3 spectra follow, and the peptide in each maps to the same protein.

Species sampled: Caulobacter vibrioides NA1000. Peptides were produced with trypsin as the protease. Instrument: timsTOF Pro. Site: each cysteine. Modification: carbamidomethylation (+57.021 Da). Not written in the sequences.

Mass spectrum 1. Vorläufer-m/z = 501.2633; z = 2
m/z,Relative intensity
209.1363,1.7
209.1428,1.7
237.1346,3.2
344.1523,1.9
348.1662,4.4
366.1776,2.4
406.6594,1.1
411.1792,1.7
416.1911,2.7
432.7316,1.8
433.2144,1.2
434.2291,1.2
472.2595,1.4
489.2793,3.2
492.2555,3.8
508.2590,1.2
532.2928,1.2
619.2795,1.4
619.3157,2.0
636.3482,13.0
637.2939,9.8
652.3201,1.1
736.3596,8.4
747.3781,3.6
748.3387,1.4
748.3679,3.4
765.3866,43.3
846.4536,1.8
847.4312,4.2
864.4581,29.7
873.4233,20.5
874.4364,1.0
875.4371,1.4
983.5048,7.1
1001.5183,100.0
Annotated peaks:
489.2793,y4
636.3482,y5 +F
765.3866,y6 +E
864.4581,y7 +V
432.7316,y7++
237.1346,b2 +HV
366.1776,b3 +E
619.3157,y5-NH3
747.3781,y6-H2O
748.3679,y6-NH3
846.4536,y7-H2O
847.4312,y7-NH3
348.1662,b3-H2O
652.3201,b5-NH3
209.1428,a2
492.2555,parent-H2O++
1001.5183,parent
Peptide: HVEFREGK
Confidence: 99%

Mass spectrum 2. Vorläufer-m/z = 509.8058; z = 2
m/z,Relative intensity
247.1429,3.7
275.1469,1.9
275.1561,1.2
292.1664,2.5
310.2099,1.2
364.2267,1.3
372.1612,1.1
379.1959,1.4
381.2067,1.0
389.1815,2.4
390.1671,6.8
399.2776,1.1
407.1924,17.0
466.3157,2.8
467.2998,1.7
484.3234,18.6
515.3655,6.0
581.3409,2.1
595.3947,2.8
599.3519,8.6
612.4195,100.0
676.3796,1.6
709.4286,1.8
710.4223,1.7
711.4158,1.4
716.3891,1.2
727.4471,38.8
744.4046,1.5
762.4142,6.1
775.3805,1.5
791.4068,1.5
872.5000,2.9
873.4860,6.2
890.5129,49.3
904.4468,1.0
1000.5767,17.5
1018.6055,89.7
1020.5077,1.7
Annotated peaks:
515.3655,y4
612.4195,y5 +P
727.4471,y6 +D
364.2267,y6++
890.5129,y7 +Y
292.1664,b2 +KY
407.1924,b3 +D
872.5000,b7
595.3947,y5-NH3
710.4223,y6-NH3
873.4860,y7-NH3
389.1815,b3-H2O
390.1671,b3-NH3
379.1959,a3
1018.6055,parent
310.2099,int. PVI
466.3157,int. PVIR
Peptide: KYDPVIRK
Confidence: 99%

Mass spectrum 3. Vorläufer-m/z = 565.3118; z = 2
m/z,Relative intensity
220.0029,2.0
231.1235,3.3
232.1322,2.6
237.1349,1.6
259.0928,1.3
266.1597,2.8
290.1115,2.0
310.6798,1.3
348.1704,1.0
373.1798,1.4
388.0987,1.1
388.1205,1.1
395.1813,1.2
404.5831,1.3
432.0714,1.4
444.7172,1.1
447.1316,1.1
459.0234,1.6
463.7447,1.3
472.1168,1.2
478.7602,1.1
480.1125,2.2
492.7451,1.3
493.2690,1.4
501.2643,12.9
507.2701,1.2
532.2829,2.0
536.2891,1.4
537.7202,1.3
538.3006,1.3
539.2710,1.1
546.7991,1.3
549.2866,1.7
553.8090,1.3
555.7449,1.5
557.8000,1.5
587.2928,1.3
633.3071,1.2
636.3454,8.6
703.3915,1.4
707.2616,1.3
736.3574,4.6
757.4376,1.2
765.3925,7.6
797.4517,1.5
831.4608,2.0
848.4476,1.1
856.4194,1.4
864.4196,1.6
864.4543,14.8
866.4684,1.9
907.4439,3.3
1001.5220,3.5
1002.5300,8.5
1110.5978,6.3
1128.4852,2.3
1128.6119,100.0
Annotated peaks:
636.3454,y5
765.3925,y6 +E
864.4543,y7 +V
1001.5220,y8 +H
501.2643,y8++
266.1597,b2 +KH
797.4517,b6
463.7447,b7++ +E
492.7451,y8-NH3++
Peptide: KHVEFREGK
Confidence: 99%

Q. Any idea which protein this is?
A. Large ribosomal subunit protein bL33 (rpmG, B8GZL9).

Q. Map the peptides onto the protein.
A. KYDPVIRK (38-45), KHVEFREGK (45-53), HVEFREGK (46-53).

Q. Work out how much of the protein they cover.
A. Out of 55 residues, 16; that is 29%.